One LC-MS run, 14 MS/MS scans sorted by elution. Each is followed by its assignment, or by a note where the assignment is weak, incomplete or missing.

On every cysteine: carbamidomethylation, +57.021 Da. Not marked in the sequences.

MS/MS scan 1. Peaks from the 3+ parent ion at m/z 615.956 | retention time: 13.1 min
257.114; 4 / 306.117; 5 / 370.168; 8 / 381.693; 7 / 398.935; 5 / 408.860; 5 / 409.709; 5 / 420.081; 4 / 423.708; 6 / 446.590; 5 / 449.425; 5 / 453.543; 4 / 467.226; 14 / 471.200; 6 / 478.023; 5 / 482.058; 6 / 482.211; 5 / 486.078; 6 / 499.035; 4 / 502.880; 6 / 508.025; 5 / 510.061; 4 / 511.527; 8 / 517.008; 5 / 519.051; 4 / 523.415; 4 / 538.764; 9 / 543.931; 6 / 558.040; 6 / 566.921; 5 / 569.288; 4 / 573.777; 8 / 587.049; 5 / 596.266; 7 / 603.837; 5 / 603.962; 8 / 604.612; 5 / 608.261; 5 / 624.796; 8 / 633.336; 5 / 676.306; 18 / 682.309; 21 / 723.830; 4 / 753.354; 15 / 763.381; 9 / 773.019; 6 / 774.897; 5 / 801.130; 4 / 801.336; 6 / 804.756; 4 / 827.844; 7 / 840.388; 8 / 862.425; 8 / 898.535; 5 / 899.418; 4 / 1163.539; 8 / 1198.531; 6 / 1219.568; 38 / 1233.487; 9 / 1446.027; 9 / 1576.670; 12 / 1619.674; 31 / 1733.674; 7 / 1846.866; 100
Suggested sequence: IIMHHETSGSATNYER (confidence 90%)
Formula: C77H120N24O27S | Explained intensity: 22% | Backbone bonds with an ion: 7 of 15
Explained peaks: y14 = 1619.67, y5 = 682.31, y12²⁺ = 676.31, y6 = 753.35, y3 = 467.23, y7 = 840.39, b7 = 862.43, b11-H2O²⁺ = 573.78, y14-H2O²⁺ = 801.34

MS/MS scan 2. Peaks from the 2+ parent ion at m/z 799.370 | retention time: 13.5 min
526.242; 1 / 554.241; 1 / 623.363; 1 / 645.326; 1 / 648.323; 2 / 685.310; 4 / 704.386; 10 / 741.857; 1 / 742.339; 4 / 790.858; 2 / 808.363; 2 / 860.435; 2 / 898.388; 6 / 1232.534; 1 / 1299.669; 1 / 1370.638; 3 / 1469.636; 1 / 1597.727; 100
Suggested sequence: DIHGMVHCSGGAQTK (confidence 90%)
Formula: C64H104N22O22S2 | Explained intensity: 80% | Backbone bonds with an ion: 6 of 14
Explained peaks: p = 1597.73, y13²⁺ = 685.31, y8 = 808.36, p-NH3²⁺ = 790.86, y7 = 648.32, y14²⁺ = 741.86, y12 = 1232.53, b5 = 554.24, a5 = 526.24

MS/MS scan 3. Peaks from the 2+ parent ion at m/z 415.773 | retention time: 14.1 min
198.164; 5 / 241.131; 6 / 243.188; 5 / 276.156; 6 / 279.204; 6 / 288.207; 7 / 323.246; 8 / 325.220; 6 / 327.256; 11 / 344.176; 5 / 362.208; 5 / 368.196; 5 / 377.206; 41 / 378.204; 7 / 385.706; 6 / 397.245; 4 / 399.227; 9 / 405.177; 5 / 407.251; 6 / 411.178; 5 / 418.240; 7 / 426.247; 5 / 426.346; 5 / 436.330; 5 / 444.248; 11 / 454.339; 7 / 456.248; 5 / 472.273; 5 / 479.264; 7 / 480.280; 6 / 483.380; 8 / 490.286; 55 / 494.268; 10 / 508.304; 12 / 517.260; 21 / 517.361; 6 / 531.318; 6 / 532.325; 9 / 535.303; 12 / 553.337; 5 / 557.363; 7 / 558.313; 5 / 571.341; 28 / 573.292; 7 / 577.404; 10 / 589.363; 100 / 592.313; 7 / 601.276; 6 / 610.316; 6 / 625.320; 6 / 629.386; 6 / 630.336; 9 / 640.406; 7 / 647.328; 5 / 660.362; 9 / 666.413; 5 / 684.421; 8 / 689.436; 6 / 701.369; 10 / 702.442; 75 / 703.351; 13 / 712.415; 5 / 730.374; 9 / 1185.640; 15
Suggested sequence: KIVLTEK (confidence 99%)
Formula: C38H71N9O11 | Explained intensity: 49% | Backbone bonds with an ion: 6 of 6
Explained peaks: y5 = 589.36, y6 = 702.44, y4 = 490.29, y3 = 377.21, y5-H2O = 571.34, b6 = 684.42, b3-H2O = 323.25, b4 = 454.34, y2 = 276.16, p-NH3²⁺ = 407.25, y4-H2O = 472.27, a4 = 426.35, b6-H2O = 666.41, b4-H2O = 436.33

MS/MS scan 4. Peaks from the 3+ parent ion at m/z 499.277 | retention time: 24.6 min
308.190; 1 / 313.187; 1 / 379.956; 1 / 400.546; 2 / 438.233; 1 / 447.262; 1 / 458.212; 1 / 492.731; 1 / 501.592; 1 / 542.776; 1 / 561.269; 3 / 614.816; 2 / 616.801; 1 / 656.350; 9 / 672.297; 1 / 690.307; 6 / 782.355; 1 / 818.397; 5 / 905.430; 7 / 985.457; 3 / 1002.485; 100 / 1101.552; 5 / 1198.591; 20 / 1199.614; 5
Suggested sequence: AIIPVPSKEEQER (confidence 99%)
Formula: C65H110N18O22 | Explained intensity: 90% | Backbone bonds with an ion: 8 of 12
Explained peaks: y8 = 1002.49, y10 = 1198.59, y11²⁺ = 656.35, y7 = 905.43, y5 = 690.31, y6 = 818.40, y9 = 1101.55, y4 = 561.27, y8-NH3 = 985.46, y5-H2O = 672.30, internal PSK = 313.19, y9-NH3²⁺ = 542.78

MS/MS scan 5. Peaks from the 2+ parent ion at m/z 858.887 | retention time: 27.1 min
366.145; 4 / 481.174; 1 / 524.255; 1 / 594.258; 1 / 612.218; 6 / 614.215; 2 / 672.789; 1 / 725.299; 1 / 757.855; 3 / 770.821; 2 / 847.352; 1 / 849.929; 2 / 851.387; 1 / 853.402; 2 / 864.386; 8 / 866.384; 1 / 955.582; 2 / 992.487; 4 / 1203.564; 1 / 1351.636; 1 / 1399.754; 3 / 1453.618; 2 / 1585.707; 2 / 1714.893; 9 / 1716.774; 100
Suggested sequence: MAYMDIKPDNYNNK (confidence 90%)
Formula: C74H113N19O24S2 | Explained intensity: 83% | Backbone bonds with an ion: 6 of 13
Explained peaks: p = 1716.77, y7 = 864.39, b5 = 612.22, b3 = 366.15, y8 = 992.49, y12²⁺ = 757.86, b7 = 853.40, y13 = 1585.71, b6 = 725.30, y11 = 1351.64, y10-NH3 = 1203.56, y7-NH3 = 847.35, internal AYMD = 481.17

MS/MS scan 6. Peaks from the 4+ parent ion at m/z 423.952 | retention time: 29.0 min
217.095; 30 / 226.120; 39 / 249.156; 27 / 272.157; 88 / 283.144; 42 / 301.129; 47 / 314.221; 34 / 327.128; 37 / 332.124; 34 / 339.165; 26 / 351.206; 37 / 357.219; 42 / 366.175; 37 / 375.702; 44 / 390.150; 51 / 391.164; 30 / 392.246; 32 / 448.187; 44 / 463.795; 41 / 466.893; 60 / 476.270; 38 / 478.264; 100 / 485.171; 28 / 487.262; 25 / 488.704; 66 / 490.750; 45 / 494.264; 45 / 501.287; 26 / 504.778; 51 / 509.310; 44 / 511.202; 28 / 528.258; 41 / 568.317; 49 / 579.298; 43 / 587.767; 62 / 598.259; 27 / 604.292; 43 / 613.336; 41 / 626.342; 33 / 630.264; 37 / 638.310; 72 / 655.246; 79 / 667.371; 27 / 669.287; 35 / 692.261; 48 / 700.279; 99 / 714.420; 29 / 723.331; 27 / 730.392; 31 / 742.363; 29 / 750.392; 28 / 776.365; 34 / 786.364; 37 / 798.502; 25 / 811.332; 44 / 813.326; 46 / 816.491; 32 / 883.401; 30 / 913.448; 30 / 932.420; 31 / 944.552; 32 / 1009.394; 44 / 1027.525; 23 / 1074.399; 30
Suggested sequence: LENFEFYHHDITK (confidence 90%)
Formula: C79H109N19O23 | Explained intensity: 9% | Backbone bonds with an ion: 5 of 12
Explained peaks: y6²⁺ = 375.70, y5 = 613.34, y4 = 476.27, y7 = 913.45, y6 = 750.39, b11²⁺ = 723.33, b3-H2O = 339.17

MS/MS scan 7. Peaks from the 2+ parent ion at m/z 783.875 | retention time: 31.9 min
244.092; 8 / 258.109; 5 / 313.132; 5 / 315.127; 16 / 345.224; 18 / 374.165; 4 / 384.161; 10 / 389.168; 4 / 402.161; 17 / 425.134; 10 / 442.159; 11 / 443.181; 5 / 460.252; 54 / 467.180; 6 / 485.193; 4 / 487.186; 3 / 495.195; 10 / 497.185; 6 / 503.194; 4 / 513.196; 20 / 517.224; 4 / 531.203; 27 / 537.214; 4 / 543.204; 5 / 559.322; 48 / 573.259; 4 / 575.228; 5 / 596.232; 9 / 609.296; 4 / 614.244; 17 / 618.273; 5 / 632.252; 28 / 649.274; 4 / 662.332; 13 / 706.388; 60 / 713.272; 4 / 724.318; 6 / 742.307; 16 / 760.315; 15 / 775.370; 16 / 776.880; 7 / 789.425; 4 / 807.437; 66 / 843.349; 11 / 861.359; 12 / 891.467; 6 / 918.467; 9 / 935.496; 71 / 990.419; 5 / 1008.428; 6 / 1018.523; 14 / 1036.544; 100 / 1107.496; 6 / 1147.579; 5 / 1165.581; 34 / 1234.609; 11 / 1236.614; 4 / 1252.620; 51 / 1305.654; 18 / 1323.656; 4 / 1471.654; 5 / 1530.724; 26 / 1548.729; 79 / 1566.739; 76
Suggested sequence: GGEASETQTFVDGIR (confidence 99%)
Formula: C65H103N19O26 | Explained intensity: 77% | Backbone bonds with an ion: 10 of 14
Explained peaks: y9 = 1036.54, p = 1566.74, y8 = 935.50, y7 = 807.44, y6 = 706.39, y4 = 460.25, y11 = 1252.62, y5 = 559.32, y10 = 1165.58, b7 = 632.25, b6 = 531.20, b6-H2O = 513.20, y3 = 345.22, y12-H2O = 1305.65, b5 = 402.16, b7-H2O = 614.24, b4 = 315.13, b8-H2O = 742.31, b8 = 760.32, y9-H2O = 1018.52, y12²⁺ = 662.33, b9 = 861.36, y11-H2O = 1234.61, b9-H2O = 843.35, y8-NH3 = 918.47, b3 = 244.09, b10 = 1008.43, b11 = 1107.50, internal GEA = 258.11, b10-H2O = 990.42, y10-H2O = 1147.58, y12 = 1323.66, y7-H2O = 789.43, a5 = 374.17, internal ASET = 389.17

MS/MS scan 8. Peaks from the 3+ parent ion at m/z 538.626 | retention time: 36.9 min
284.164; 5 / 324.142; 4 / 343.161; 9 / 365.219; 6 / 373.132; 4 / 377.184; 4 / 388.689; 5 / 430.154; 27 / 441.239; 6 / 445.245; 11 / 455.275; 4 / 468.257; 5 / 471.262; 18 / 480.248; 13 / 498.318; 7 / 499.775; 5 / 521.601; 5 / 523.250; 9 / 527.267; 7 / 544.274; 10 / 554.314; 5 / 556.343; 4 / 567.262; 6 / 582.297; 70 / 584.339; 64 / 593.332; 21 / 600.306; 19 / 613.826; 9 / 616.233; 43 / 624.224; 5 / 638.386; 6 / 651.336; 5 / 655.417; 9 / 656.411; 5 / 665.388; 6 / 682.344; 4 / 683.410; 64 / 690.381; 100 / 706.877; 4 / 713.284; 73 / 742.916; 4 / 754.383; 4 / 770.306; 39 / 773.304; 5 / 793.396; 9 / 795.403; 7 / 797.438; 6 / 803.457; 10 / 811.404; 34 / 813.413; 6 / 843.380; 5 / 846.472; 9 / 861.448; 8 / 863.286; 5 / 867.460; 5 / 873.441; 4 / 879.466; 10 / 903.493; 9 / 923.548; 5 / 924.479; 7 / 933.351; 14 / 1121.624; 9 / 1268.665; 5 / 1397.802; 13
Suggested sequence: ESLRNPNLPLDFAK (confidence 99%)
Formula: C72H116N20O22 | Explained intensity: 35% | Backbone bonds with an ion: 8 of 13
Explained peaks: y6 = 690.38, b5-H2O = 582.30, b7 = 811.40, y5 = 593.33, b5 = 600.31, y4 = 480.25, y12 = 1397.80, y7 = 803.46, internal PLDFA = 544.27, b7-H2O = 793.40, b8 = 924.48, y3 = 365.22, b4-H2O = 468.26, y13²⁺ = 742.92

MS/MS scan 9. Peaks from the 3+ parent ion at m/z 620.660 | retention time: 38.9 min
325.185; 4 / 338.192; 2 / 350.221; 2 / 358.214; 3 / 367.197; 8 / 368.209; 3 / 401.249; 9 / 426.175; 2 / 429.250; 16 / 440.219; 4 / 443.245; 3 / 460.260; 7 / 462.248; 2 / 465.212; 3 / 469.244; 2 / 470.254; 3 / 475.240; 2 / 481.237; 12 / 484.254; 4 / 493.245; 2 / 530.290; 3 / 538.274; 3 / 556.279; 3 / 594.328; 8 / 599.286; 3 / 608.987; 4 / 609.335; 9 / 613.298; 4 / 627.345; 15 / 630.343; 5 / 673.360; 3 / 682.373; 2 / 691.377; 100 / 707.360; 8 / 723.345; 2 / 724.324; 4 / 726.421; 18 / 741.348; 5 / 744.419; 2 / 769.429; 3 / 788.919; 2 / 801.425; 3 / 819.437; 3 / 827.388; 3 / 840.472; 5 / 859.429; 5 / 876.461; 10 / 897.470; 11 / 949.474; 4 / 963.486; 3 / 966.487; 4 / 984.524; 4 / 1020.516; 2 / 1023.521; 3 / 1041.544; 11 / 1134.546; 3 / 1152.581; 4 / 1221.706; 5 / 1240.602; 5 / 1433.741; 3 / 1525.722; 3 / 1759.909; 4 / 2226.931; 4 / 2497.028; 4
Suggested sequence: APLFPTVNGSGQPINYGK (confidence 99%)
Formula: C85H130N22O25 | Explained intensity: 67% | Backbone bonds with an ion: 11 of 17
Explained peaks: y6 = 691.38, b7 = 726.42, b4 = 429.25, b6 = 627.35, y4 = 481.24, b11 = 1041.54, b9 = 897.47, y8 = 876.46, b6-H2O = 609.34, y5 = 594.33, y14-H2O²⁺ = 707.36, y3 = 367.20, b8 = 840.47, y8-NH3 = 859.43, b10 = 984.52, b10-H2O = 966.49, b12-NH3 = 1152.58, internal PIN = 325.19, y9 = 963.49, y7 = 819.44, internal PLF = 358.21, y11 = 1134.55, b11-H2O = 1023.52, y10 = 1020.52, internal PTVNG = 469.24

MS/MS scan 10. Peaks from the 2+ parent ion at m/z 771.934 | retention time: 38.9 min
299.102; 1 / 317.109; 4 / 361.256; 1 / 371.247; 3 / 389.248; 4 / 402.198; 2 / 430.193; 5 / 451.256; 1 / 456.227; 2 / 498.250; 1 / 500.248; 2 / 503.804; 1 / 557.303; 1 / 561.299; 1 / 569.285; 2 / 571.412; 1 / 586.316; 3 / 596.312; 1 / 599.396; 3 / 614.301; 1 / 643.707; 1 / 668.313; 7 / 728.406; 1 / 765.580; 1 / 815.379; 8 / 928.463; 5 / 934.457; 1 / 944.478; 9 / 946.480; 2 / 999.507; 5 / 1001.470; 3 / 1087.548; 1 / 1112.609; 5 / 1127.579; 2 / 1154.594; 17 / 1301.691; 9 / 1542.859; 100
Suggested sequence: KLFPIPTSALDANR (confidence 60%)
Explained peaks: p = 1542.86, y11 = 1154.59, y12 = 1301.69, y9 = 944.48, b3 = 389.25, b5 = 599.40, b3-H2O = 371.25, a3 = 361.26
Probable co-eluting peptide: DSNIIAIFPDHGSR, charge 2, m/z 771.39; its peaks: b3 = 317.11, b4 = 430.19, y4 = 456.23, y6 = 668.31, y7 = 815.38, y8 = 928.46

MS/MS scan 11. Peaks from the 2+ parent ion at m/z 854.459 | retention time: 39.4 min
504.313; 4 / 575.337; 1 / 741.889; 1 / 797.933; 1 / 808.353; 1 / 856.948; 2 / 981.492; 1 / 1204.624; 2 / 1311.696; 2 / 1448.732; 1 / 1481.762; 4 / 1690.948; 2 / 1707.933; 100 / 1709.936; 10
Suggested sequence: IIGIDSKDQYAPFIK (confidence 90%)
Formula: C80H126N18O23 | Explained intensity: 86% | Backbone bonds with an ion: 5 of 14
Explained peaks: p = 1707.93, y13 = 1481.76, y4 = 504.31, b11 = 1204.62, y14²⁺ = 797.93, b13 = 1448.73, y8 = 981.49

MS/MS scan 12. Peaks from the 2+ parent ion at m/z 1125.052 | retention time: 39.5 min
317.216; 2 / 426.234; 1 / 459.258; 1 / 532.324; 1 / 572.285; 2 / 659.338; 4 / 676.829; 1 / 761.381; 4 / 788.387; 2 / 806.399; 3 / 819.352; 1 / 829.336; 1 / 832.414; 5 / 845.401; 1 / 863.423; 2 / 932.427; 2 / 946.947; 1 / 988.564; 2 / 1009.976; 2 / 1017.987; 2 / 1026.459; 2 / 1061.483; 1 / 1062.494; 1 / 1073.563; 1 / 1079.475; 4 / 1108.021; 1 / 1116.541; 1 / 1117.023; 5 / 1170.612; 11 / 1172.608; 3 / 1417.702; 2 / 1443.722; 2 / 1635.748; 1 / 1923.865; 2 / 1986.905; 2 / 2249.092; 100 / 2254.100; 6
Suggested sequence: TLLDESFGSEPQIADNNTAVK (confidence 90%)
Formula: C96H153N25O37 | Explained intensity: 81% | Backbone bonds with an ion: 9 of 20
Explained peaks: p = 2249.09, y11 = 1170.61, y8 = 832.41, b10 = 1079.48, y7 = 761.38, b7 = 806.40, y14 = 1443.72, b19-NH3 = 1986.91, b13 = 1417.70, b8 = 863.42, b5 = 572.29, b7-H2O = 788.39, y19²⁺ = 1017.99, b9-H2O = 932.43, y3 = 317.22, p-NH3²⁺ = 1116.54, y10 = 1073.56, b10-H2O 13C = 1062.49, b10-H2O = 1061.48, b8-H2O = 845.40

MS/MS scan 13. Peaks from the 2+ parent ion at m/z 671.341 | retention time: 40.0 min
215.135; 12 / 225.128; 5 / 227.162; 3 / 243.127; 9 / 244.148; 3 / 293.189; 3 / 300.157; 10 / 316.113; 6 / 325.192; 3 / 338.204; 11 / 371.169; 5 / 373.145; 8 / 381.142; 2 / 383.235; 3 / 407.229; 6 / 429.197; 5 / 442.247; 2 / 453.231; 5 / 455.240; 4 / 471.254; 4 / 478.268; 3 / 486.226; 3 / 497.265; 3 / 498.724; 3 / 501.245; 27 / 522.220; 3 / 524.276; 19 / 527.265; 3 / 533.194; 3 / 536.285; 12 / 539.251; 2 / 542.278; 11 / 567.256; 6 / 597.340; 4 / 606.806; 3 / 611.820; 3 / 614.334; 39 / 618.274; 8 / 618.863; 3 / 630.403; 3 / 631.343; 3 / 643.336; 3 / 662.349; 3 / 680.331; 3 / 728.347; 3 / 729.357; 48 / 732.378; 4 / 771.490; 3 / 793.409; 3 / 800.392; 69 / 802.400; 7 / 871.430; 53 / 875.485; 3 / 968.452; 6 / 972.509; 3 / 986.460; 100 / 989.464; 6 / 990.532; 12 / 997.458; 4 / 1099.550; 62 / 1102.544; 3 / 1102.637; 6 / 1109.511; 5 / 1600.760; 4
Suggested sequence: EILDAADLYYR (confidence 99%)
Formula: C61H92N14O20 | Explained intensity: 70% | Backbone bonds with an ion: 8 of 10
Explained peaks: y8 = 986.46, y6 = 800.39, y9 = 1099.55, y7 = 871.43, y5 = 729.36, y4 = 614.33, y3 = 501.25, b5-H2O = 524.28, a2 = 215.14, b3-H2O = 338.20, b5 = 542.28, internal LDA = 300.16, y8-H2O = 968.45, b4-H2O = 453.23, b4 = 471.25, b7 = 728.35, y10²⁺ = 606.81

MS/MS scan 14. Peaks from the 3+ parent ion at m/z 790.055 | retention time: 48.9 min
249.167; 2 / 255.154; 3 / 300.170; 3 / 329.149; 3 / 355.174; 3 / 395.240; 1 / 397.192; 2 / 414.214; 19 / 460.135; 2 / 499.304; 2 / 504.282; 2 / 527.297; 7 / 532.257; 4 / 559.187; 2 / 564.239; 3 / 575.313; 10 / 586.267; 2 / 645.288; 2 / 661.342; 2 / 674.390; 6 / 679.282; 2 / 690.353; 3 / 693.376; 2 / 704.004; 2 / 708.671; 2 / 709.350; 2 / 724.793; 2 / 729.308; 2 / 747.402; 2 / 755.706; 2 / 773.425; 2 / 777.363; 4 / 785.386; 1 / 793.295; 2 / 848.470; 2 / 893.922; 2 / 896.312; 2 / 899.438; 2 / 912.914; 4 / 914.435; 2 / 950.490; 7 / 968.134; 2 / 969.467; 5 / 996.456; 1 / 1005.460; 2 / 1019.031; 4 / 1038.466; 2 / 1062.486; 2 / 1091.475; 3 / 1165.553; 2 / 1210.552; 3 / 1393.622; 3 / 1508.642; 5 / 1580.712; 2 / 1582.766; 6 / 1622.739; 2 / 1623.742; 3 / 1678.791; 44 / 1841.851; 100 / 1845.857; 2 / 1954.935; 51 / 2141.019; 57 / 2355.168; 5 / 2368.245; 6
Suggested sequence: NLWIYGLDDNDVFEVKGDQK (confidence 90%)
Formula: C107H158N26O35 | Explained intensity: 73% | Backbone bonds with an ion: 7 of 19
Explained peaks: y16 = 1841.85, y18 = 2141.02, y17 = 1954.94, y15 = 1678.79, b3 = 414.21, y5 = 575.31, y8 = 950.49, b4 = 527.30, y6 = 674.39, y17-NH3²⁺ = 969.47, y16-NH3²⁺ = 912.91, b5 = 690.35, internal LW = 300.17, y18-NH3²⁺ = 1062.49, internal FEVK = 504.28, a4 = 499.30

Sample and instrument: The sample derives from Flavobacterium johnsoniae. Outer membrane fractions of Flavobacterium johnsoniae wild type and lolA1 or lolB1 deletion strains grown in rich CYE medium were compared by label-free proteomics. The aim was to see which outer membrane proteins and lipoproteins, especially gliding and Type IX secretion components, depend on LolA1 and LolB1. Protease used: trypsin. Tandem mass spectra were obtained on timsTOF Pro.